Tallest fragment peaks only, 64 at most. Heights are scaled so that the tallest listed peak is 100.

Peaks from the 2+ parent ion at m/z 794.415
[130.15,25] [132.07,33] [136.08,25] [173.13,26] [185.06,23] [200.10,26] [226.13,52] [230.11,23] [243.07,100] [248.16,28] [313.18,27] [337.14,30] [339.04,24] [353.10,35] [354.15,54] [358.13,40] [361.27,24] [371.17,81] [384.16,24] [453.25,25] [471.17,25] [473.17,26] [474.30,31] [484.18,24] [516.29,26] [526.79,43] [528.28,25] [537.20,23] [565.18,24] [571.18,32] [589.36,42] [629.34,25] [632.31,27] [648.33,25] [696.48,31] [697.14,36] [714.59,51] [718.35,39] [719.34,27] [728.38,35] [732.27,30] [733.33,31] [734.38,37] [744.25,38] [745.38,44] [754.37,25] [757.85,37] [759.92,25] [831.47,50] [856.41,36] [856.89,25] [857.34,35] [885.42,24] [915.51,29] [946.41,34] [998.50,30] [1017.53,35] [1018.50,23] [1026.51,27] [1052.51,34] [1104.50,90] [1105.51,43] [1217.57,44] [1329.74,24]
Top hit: NQQLSADLEDLLTK
Confidence in the match: 0.99
Protein: histidine kinase (Tery_3244, Q10ZG5) | Species: Trichodesmium erythraeum | Neutral mass: 1586.815 Da
Peak labels:
- y1-NH3, 130.15
- b2-NH3, 226.13
- y2-H2O, 230.11
- b2, 243.07
- y2, 248.16
- b3-H2O, 353.10
- b3-NH3, 354.15
- y3, 361.27
- b3, 371.17
- y4, 474.30
- b4, 484.18
- b5, 571.18
- y5, 589.36
- y6, 718.35
- y7, 831.47
- y8, 946.41
- y9, 1017.53
- y9 isotope, 1018.50
- y10, 1104.50
- y10 isotope, 1105.51
- y11, 1217.57

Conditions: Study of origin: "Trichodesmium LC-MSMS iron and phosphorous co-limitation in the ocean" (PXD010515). The sample is from Trichodesmium erythraeum IMS101. Conditions of this sample: strain: IMS101. enzyme=trypsin. These spectra were measured on Orbitrap Fusion. Expect fragment mass errors of up to 0.5 m/z.